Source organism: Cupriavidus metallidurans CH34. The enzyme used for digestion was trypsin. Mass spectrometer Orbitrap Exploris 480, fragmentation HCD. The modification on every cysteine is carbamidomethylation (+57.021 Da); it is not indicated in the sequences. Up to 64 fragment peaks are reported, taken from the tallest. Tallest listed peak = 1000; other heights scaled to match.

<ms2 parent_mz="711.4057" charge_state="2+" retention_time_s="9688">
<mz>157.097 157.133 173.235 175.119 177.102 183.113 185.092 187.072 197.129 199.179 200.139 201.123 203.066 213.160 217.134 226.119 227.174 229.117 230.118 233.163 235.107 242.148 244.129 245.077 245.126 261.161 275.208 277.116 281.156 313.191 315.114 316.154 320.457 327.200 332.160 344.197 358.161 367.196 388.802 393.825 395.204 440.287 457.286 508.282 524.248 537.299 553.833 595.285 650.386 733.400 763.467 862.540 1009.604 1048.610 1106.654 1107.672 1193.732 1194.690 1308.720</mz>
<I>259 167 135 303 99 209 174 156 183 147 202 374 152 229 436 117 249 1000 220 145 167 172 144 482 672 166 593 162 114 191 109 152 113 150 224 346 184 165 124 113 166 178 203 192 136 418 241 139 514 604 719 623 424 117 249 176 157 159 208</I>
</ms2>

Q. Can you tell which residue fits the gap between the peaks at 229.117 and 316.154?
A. Measured gap 87.037 versus residue mass 87.032: a match to serine (S).

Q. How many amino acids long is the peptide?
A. Number of residues: 12.

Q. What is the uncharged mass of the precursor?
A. Computed: 1420.797 Da. Method: (m/z − 1.00728) × 2.

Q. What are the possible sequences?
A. LDSPFVLLFDKK
Estimated confidence: 99%
Next best: none

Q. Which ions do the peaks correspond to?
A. y2 (275.208); y4 (537.299); y5 (650.386); y6 (763.467); y7 (862.540); y8 (1009.604); y9 (1106.654); y9²⁺ (553.833); y11 (1308.720); b2 (229.117); b3 (316.154); a2 (201.123); internal SPF (332.160); internal PFV (344.197)

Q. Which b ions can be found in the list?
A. b2 and b3.

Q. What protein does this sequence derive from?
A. Chaperonin GroEL (groEL, Q1LQS4), residues 215 to 226.

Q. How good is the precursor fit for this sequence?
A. That is an error of +0.2 ppm, since the calculated m/z is 711.4056.

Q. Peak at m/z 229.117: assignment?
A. m/z 229.117: b2, the first 2 residues (LD), charge 1+.